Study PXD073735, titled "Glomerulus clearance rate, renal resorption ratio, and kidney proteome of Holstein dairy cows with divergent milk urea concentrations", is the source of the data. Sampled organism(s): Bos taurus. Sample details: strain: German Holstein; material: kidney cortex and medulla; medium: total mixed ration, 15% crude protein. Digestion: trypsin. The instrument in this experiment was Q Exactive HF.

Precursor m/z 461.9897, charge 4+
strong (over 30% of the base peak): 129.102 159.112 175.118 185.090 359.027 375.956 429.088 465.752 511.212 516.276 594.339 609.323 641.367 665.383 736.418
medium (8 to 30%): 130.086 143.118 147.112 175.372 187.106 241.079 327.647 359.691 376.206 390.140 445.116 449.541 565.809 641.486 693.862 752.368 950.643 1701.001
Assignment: QESPSVSVTGHAAPGHKR (prob. 90%)
Calculated monoisotopic mass: 1843.9289 Da
Intensity explained: 42%
Protein: Zinc-alpha-2-glycoprotein (AZGP1, Q3ZCH5)
Residues: 201-218
Protein's organism: Bos taurus
Measured neutral mass: 1843.930 Da
Marked peaks: y1 (175.118); b2-NH3 (241.079); y15^4 (375.956); y15^4 13C (376.206); y9^2 (465.752); b5-H2O (511.212); y10^2 (516.276); y11^2 (565.809); y5 (594.339); y12^2 (609.323); y6 (665.383); y14-NH3^2 (693.862); y7 (736.418)